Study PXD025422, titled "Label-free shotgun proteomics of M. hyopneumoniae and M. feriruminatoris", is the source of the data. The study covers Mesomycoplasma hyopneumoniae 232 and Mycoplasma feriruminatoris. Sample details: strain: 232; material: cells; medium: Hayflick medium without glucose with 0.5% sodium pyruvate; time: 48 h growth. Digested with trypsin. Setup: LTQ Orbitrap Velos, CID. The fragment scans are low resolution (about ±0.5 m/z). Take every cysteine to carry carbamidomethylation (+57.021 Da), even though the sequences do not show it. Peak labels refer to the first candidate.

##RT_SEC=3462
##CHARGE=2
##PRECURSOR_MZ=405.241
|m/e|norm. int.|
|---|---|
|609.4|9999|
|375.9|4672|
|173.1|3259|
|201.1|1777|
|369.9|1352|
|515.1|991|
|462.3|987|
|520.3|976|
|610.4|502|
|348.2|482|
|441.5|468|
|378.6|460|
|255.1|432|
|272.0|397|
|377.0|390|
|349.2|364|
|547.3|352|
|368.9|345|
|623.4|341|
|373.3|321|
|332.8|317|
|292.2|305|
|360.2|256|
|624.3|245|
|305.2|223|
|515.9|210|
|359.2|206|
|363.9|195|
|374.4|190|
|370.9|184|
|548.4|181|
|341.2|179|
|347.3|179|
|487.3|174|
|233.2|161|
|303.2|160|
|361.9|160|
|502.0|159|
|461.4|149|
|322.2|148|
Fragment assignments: 349.2 -> y3 | 462.3 -> y4 | 609.4 -> y5 | 305.2 -> y5^2 | 201.1 -> b2 | 348.2 -> b3 | 173.1 -> a2 | 610.4 -> y5 13C
Best match: SLFLTTK
Estimated probability: 0.90
Modified residues: none
Elemental formula: C38H64N8O11
Explained intensity: 54%
Bond coverage: 3 of 6
Species: Mesomycoplasma hyopneumoniae
Measured neutral mass: 808.467 Da